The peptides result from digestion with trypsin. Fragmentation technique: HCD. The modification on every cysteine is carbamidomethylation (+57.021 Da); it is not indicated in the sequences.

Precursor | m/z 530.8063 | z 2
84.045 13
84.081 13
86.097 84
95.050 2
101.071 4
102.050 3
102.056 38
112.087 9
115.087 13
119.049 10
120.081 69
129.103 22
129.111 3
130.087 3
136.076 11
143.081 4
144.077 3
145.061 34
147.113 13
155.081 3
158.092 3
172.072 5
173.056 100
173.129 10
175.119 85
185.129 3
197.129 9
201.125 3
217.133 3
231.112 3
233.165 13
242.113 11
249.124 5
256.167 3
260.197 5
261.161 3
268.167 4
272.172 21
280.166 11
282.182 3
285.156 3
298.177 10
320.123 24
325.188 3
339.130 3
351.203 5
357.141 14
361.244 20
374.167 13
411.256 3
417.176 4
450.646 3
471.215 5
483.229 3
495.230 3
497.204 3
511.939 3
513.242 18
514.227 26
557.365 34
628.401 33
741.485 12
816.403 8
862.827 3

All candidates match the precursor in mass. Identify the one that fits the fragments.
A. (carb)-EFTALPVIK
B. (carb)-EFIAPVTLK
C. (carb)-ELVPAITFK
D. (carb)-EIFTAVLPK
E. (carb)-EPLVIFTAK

(carb)-EFIAPVTLK, candidate B.

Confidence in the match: 0.99
What each peak is: b1 (173.056), Imm-L/I (86.097), Imm-F (120.081), Imm-E (102.056), a1 (145.061), y5 (557.365), y6 (628.401), b2 (320.123), y1-H2O (129.103), y3 (361.244), int. FI-CO (233.165), Imm-E-H2O (84.045), y1 (147.113), Imm-K-NH3 (84.081), y7 (741.485), int. PVT-H2O (280.166), int. PVT (298.177), int. VT-CO (173.129), int. PV (197.129), y2 (260.197), int. APV (268.167), int. VT (201.125), int. FI (261.161), int. IAP (282.182), int. IA (185.129), y1-NH3 (130.087), int. PVTL (411.256)